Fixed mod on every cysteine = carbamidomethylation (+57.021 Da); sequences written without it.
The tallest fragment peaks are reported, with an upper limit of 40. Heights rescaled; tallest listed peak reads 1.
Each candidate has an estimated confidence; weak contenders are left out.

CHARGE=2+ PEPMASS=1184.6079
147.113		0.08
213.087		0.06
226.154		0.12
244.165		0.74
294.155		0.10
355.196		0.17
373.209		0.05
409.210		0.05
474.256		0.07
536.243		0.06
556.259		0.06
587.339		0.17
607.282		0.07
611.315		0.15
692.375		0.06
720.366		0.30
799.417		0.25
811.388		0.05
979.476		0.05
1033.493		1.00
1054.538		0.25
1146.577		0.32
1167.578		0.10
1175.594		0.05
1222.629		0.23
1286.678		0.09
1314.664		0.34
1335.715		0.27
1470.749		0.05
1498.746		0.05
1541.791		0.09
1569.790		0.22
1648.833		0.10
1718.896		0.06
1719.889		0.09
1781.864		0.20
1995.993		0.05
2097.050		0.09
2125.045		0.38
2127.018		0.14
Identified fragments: 147.113 [y1], 213.087 [internal PD], 226.154 [y2-18], 244.165 [y2], 355.196 [y3-18], 373.209 [y3], 474.256 [y4], 536.243 [b4], 556.259 [internal PDLTE], 587.339 [y5], 607.282 [b5], 692.375 [a6], 720.366 [b6], 799.417 [y7], 1033.493 [b9], 1054.538 [y10], 1146.577 [b10], 1175.594 [precursor-18^2+], 1222.629 [y12], 1286.678 [a12], 1314.664 [b12], 1335.715 [y13], 1470.749 [a14], 1498.746 [b14], 1541.791 [a15], 1569.790 [b15], 1648.833 [y16], 1781.864 [b17], 1995.993 [b19], 2097.050 [a20], 2125.045 [b20]
Candidates:
  YRSEALPTDLPAPSAPDLTEPK, probability 99%
Modifications: none
Molecular formula: C105H166N26O36
Matched intensity: 88%
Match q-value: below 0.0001
Source protein: Glucosidase 2 subunit beta (PRKCSH, P14314)
Protein positions: 280-301
Taxon: Homo sapiens
Order not fixed by the main ion series: Y1-E4, P7-D9, P11-A12, P13-S14, P16-D17

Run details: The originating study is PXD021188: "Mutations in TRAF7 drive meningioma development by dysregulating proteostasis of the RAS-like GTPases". Organism(s): Homo sapiens. The sample: material: primary meningeal cells; extract: tryptic digest, total proteome. Proteolysis: trypsin. Spectra from Q Exactive HF.